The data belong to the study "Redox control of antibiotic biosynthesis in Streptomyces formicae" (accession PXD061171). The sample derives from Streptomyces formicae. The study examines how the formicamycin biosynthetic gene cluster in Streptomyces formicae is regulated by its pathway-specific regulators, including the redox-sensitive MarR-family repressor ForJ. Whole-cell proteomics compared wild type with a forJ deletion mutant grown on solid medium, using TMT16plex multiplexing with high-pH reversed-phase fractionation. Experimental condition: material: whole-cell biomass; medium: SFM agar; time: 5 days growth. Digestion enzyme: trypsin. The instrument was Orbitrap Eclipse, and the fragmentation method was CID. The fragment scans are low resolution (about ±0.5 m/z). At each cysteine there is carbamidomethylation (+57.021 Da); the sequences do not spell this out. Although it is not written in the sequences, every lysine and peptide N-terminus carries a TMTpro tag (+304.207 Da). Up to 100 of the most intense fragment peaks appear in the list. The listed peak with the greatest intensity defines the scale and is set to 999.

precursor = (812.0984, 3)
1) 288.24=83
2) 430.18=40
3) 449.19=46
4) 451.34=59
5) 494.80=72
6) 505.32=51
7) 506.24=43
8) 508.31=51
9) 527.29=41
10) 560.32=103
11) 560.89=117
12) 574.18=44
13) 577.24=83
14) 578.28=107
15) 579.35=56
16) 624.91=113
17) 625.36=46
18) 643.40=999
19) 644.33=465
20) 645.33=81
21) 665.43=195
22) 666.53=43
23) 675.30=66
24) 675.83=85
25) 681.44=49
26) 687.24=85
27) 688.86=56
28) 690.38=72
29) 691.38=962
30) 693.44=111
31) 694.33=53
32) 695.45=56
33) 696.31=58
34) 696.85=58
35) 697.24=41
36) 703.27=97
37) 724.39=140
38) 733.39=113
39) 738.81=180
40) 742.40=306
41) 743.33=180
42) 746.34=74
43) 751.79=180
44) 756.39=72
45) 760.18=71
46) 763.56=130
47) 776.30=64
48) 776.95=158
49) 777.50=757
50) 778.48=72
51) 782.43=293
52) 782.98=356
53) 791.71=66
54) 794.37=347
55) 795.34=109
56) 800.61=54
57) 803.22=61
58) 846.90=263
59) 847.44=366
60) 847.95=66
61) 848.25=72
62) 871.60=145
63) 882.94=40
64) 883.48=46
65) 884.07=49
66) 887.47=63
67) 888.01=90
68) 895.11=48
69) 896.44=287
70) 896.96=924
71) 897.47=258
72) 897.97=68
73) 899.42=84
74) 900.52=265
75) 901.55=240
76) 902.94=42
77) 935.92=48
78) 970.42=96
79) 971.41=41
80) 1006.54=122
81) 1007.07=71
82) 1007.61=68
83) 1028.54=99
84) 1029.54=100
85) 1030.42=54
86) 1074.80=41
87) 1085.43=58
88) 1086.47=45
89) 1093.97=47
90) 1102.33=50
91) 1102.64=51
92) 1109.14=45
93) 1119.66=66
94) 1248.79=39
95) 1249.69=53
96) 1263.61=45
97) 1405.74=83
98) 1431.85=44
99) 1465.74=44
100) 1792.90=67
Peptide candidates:
- DTTAISILETDVEVPWGAGR (fairly confident)
Modified residues: only the fixed ones | Error: +0.9 ppm | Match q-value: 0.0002 | Protein match: Putative helicase (KY5_4359c, A0A291QCZ7) | Location: 503-522 | Observed mass: 2433.273 Da
Marked peaks:
560.32,b8++
624.91,b9++
625.36,y6-H2O+
643.40,y6+
644.33,y6+ 13C
665.43,a4+
675.83,b10++
693.44,b4+
694.33,b4+ 13C
733.39,b11++
742.40,y7+
743.33,y7+ 13C
782.43,b12++
847.44,b13++
871.60,y8+ or y16++
896.96,b14++
970.42,y9+
971.41,y9+ 13C
1006.54,b7+
1085.43,y10+
1086.47,y10+ 13C
1102.33,b18++
1119.66,b8+
1248.79,b9+